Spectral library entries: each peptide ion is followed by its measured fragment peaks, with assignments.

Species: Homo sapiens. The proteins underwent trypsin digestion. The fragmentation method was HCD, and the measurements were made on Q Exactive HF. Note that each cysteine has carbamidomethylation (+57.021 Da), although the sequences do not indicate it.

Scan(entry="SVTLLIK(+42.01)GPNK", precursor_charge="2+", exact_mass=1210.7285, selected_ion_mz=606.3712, mzs=np.array([202.11, 213.48, 213.51, 263.14, 270.15, 278.42, 285.15, 288.15, 358.21, 402.10, 415.23, 452.74, 530.30, 543.51, 584.40, 585.33, 698.42, 700.41, 757.43, 811.50, 927.54, 928.53]), intensities=np.array([66.61, 55.72, 60.56, 31.34, 30.58, 31.87, 31.04, 32.25, 28.86, 25.03, 60.68, 31.34, 43.78, 30.84, 39.91, 74.88, 89.14, 31.57, 100.00, 89.79, 60.86, 43.49]), label=["", "", "", "", "b3-H2O", "", "", "b3", "y3", "", "y4", "", "", "", "", "y5", "y6", "", "", "y7", "", ""])
Posterior probability: 0.99